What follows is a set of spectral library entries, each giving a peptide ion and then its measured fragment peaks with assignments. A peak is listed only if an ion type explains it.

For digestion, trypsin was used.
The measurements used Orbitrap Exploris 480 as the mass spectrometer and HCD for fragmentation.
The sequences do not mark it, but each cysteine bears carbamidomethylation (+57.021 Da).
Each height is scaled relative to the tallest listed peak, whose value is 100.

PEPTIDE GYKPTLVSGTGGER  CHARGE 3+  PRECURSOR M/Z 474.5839
762.37, 8 y_8
759.44, 17 b_7
744.37, 7 y_8-H2O
663.30, 100 y_7
660.37, 85 b_6
645.29, 43 y_7-H2O
642.36, 14 b_6-H2O
576.27, 40 y_6
558.26, 11 y_6-H2O
547.29, 17 b_5
519.25, 19 y_5
440.29, 14 KPTL internal
418.20, 38 y_4
411.26, 6 PTLV internal
361.18, 7 y_3
323.15, 15 y_7-H2O^2+
312.19, 8 PTL internal
294.18, 7 PTL-H2O internal
279.64, 8 y_6-H2O^2+
199.11, 6 PT internal
193.10, 13 a_2
187.11, 27 VS internal
175.12, 15 y_1
171.11, 7 PT-CO internal
136.08, 8 imm. Y
Est. probability: 0.99

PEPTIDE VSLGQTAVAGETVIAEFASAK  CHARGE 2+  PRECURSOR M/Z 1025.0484
1564.83, 29 y_16
1463.77, 33 y_15
1392.74, 44 y_14
1293.67, 100 y_13
1222.63, 73 y_12
1165.61, 10 y_11
1036.56, 15 y_10
935.52, 9 y_9
836.45, 15 y_8
827.47, 7 b_9
809.45, 6 b_9-H2O
756.43, 13 b_8
738.41, 11 b_8-H2O
723.37, 23 y_7
657.36, 19 b_7
652.33, 10 y_6
639.35, 21 b_7-H2O
586.32, 8 b_6
568.31, 9 b_6-H2O
523.29, 15 y_5
485.27, 10 b_5
386.20, 9 SLGQ internal
376.22, 7 y_4
305.18, 8 y_3
299.17, 8 LGQ internal
282.18, 9 b_3-H2O
Est. probability: 0.99

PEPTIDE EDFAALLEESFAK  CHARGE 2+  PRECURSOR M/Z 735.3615
1225.65, 14 y_11
1078.58, 42 y_10
1007.54, 80 y_9
936.50, 83 y_8
823.42, 100 y_7
710.33, 51 y_6
692.33, 6 y_6-H2O
647.30, 10 b_6
629.30, 5 b_6-H2O
581.29, 18 y_5
534.22, 18 b_5
516.21, 24 b_5-H2O
506.22, 6 a_5
463.18, 13 b_4
452.25, 19 y_4
445.17, 40 b_4-H2O
435.19, 5 a_4
405.18, 10 DFAA internal
392.14, 30 b_3
374.13, 34 b_3-H2O
365.22, 11 y_3
334.14, 10 DFA internal
290.15, 11 FAA internal
263.10, 4 DF internal
245.08, 51 b_2
235.11, 5 SF internal
227.07, 17 b_2-H2O
219.11, 11 FA internal
218.15, 11 y_2
217.08, 9 a_2
191.12, 8 FA-CO internal
147.11, 8 y_1
129.10, 4 y_1-H2O
120.08, 80 imm. F
102.06, 9 a_1
Est. probability: 0.99